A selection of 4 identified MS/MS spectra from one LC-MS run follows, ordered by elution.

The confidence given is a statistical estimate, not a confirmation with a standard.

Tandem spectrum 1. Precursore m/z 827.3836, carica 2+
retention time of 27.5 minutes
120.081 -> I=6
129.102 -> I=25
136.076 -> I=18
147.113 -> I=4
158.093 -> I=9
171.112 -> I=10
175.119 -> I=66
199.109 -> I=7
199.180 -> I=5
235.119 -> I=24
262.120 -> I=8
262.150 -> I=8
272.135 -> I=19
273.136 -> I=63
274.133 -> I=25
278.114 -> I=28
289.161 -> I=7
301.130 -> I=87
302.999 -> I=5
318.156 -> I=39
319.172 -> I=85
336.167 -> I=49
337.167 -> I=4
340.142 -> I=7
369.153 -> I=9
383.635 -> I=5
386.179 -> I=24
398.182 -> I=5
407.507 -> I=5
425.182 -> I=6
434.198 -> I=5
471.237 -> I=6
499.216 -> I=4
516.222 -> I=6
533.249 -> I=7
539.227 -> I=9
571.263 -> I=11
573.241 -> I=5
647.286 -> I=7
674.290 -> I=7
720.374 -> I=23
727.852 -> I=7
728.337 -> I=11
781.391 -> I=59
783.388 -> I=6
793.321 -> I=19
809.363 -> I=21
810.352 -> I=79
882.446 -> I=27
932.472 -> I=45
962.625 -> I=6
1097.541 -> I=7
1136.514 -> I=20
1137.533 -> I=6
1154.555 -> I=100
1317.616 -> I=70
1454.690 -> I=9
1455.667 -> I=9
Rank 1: TPHYGSQTPLHDGSR as its M+1 isotope [probable]
Protein match: Transcription elongation factor SPT5 (SUPT5H, O00267); Position in protein: 799-813; Species: Homo sapiens; Precursor neutral mass: 1652.753 Da (M+1 peak)
Identified fragments: 1154.56 (y11+), 301.13 (int HY), 319.17 (y3+), 1317.62 (y12+), 175.12 (y1+), 273.14 (int HY-CO), 781.39 (y7+), 336.17 (b3+), 318.16 (b3-H2O+), 882.45 (y8+), 386.18 (b7++), 235.12 (int PH), 136.08 (Imm-Y), 571.26 (y5+), 171.11 (a2+), 158.09 (y1-NH3+), 1454.69 (y13+), 262.15 (y2+), 199.11 (b2+), 727.85 (y13++), 533.25 (b10-NH3++), 1097.54 (y10+), 1137.53 (y11-NH3+), 434.20 (y4+), 398.18 (int PHY)

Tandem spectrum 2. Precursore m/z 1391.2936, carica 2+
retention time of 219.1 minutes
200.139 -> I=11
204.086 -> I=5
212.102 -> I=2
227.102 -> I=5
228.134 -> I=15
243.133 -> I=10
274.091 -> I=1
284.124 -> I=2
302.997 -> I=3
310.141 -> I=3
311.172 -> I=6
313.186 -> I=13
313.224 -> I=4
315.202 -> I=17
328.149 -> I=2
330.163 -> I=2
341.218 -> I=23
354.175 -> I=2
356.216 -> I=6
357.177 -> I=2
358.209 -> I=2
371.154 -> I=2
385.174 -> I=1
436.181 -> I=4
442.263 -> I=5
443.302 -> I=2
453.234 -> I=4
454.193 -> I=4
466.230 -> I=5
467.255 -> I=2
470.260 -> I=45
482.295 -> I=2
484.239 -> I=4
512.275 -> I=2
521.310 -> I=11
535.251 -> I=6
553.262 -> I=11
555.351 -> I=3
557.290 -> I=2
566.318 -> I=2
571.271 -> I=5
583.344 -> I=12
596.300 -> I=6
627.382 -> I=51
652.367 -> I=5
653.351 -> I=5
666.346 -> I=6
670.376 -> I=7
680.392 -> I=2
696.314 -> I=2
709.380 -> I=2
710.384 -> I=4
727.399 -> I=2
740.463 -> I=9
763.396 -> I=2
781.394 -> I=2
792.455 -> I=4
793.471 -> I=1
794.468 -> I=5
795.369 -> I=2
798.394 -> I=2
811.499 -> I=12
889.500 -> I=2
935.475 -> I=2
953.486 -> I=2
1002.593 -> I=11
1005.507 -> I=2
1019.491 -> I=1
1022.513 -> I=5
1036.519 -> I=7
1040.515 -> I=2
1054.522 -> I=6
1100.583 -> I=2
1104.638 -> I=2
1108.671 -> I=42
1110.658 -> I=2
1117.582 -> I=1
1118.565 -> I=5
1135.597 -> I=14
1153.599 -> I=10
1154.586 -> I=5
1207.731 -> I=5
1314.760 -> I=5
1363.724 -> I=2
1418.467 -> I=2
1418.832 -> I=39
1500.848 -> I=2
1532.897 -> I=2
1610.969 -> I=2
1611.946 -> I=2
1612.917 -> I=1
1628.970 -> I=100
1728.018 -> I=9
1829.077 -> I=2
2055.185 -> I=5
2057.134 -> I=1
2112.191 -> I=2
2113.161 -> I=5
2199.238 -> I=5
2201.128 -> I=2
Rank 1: NLLEISGPETVPLPNVPSIALPSKPAK [secure]
Protein match: Charged multivesicular body protein 4b (CHMP4B, Q9H444); Position in protein: 179-205; Species: Homo sapiens; Precursor neutral mass: 2780.573 Da
Identified fragments: 1628.97 (y16+), 627.38 (y6+), 470.26 (b4+), 1108.67 (y11+), 1418.83 (y14+), 341.22 (b3+), 315.20 (y3+), 228.13 (b2+), 1135.60 (b11-H2O+), 313.19 (int PSK), 583.34 (b5+), 811.50 (y8+), 200.14 (a2+), 521.31 (int PLPNV), 1153.60 (b11+), 243.13 (int LE), 1728.02 (y17+), 740.46 (y7+), 670.38 (b6+), 1036.52 (b10-H2O+), 356.22 (int LLE), 311.17 (int PNV), 227.10 (int PE), 794.47 (y8-NH3+), 1207.73 (y12+), 442.26 (a4+), 653.35 (b6-NH3+), 2055.19 (y20+), 652.37 (b6-H2O+), 2199.24 (y22+), 313.22 (a3+), 453.23 (b4-NH3+), 555.35 (a5+), 310.14 (int PET-H2O), 566.32 (b5-NH3+), 1363.72 (b13+), 284.12 (int GPE), 727.40 (b7+), 482.30 (int PSIAL), 1829.08 (y18+), 371.15 (int SGPE), 212.10 (int PN), 328.15 (int PET), 709.38 (b7-H2O+), 953.49 (b9+), 2112.19 (y21+), 1611.95 (y16-NH3+), 330.16 (int EIS), 1610.97 (y16-H2O+), 935.48 (b9-H2O+), 443.30 (y4+), 385.17 (int GPET)

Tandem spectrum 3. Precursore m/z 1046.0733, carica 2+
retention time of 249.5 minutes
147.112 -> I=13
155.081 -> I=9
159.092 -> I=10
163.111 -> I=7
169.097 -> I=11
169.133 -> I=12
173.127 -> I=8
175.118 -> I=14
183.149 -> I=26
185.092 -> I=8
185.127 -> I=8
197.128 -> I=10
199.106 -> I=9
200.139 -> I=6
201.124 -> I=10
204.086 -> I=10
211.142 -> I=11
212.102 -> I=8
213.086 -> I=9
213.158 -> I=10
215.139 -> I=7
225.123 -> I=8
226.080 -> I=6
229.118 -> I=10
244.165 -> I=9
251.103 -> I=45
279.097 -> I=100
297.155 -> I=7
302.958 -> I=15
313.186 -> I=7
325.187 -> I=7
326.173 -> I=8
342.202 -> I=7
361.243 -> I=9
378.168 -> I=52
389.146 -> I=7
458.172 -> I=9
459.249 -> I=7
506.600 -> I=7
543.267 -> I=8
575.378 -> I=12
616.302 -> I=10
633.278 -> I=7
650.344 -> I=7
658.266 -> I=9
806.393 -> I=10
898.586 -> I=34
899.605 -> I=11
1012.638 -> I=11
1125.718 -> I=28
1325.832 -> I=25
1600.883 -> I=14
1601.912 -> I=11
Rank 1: DYVLN[Deamidated]C[Carbamidomethyl]SILNPLLTLLTK [secure]
Protein match: Importin subunit alpha-7 (KPNA6, O60684); Position in protein: 203-220; Species: Homo sapiens; Precursor neutral mass: 2090.132 Da
Identified fragments: 279.10 (b2+), 378.17 (b3+), 251.10 (a2+), 898.59 (y8+), 1125.72 (y10+), 183.15 (int PL-CO), 1325.83 (y12+), 1600.88 (y14+), 147.11 (y1+), 575.38 (y5+), 1012.64 (y9+), 211.14 (int PL), 201.12 (int SI), 197.13 (int LT-H2O), 229.12 (int LN[Deamidated]), 213.16 (int VL), 361.24 (y3+), 173.13 (int SI-CO), 212.10 (int NP), 389.15 (int LN[Deamidated]C[Carbamidomethyl]), 325.19 (int LNP), 215.14 (int LT)

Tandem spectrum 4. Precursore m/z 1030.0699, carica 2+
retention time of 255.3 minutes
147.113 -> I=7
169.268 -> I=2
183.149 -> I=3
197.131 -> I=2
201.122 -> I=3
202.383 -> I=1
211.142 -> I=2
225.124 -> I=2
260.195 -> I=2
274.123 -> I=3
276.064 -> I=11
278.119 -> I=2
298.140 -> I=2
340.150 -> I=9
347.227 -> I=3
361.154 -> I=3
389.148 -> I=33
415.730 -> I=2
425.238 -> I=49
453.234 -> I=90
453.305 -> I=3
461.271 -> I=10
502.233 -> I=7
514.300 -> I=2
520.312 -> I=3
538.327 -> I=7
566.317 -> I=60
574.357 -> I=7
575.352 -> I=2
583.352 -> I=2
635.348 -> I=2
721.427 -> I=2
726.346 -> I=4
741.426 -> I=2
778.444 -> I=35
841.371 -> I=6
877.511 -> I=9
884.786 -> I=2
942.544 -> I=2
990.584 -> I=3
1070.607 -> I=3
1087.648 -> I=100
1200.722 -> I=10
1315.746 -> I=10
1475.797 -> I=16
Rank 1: QLDLLC[Carbamidomethyl]DIPLVGFINSLK as its M+1 isotope [probable]
Protein match: U3 small nucleolar RNA-interacting protein 2 (RRP9, O43818); Position in protein: 411-428; Species: Homo sapiens; Precursor neutral mass: 2058.125 Da (M+1 peak)
Identified fragments: 1087.65 (y10+), 453.23 (b4-NH3+), 566.32 (b5-NH3+), 778.44 (y7+), 389.15 (int LC[Carbamidomethyl]D), 1475.80 (y13+), 276.06 (int C[Carbamidomethyl]D), 1315.75 (y12+), 461.27 (y4+), 1200.72 (y11+), 877.51 (y8+), 340.15 (b3-NH3+), 574.36 (y5+), 147.11 (y1+), 502.23 (int DLLC[Carbamidomethyl]), 841.37 (b7-NH3+), 726.35 (b6-NH3+), 201.12 (int SL), 183.15 (int IP-CO), 347.23 (y3+), 1070.61 (y10-NH3+), 990.58 (y9+), 274.12 (int LC[Carbamidomethyl]), 721.43 (y6+), 260.20 (y2+), 514.30 (int PLVGF), 211.14 (int IP), 225.12 (b2-NH3+), 583.35 (b5+)

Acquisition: Source organism: Homo sapiens. Experimental condition: material: cell line; strain: OVSAHO. The digestion used trypsin. Fragmentation technique: HCD.